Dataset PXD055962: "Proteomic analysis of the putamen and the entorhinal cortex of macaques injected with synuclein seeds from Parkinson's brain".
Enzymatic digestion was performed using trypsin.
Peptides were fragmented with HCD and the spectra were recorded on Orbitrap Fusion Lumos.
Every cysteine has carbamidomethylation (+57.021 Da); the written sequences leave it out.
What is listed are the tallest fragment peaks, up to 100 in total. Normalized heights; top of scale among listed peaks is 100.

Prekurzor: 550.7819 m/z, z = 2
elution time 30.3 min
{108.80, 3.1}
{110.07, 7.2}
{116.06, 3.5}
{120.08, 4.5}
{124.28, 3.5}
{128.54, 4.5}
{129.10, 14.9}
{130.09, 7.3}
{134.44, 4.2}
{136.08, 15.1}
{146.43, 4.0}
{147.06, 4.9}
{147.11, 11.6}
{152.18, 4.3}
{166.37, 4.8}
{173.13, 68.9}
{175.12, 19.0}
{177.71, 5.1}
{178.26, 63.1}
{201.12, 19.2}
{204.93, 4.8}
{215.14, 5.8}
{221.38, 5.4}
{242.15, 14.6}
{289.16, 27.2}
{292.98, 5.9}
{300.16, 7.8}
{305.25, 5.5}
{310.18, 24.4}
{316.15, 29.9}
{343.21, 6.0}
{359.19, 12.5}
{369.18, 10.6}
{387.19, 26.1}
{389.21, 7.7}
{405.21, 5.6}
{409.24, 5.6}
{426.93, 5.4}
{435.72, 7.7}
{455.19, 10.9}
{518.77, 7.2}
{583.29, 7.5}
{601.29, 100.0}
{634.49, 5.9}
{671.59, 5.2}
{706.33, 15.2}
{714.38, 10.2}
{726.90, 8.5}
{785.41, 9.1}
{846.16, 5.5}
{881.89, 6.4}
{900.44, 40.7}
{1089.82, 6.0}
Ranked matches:
1. SIDAIPDNQK, very high
Modifications: none; Molecular formula: C46H77N13O18; Monoisotopic mass: 1099.5510 Da; Mass error: -1.5 ppm; Intensity explained: 54%; Cleavages seen: 6 of 9; Neutral mass: 1099.549 Da
Fragment assignments: y5 at 601.29; a2 at 173.13; y8 at 900.44; b3 at 316.15; b4 at 387.19; b2 at 201.12; y1-H2O at 129.10; a4 at 359.19; y1 at 147.11; int. PDNQ at 455.19; b4-H2O at 369.18; y6 at 714.38; y7 at 785.41; int. IDA at 300.16; y3 at 389.21; y5-H2O at 583.29; y1-NH3 at 130.09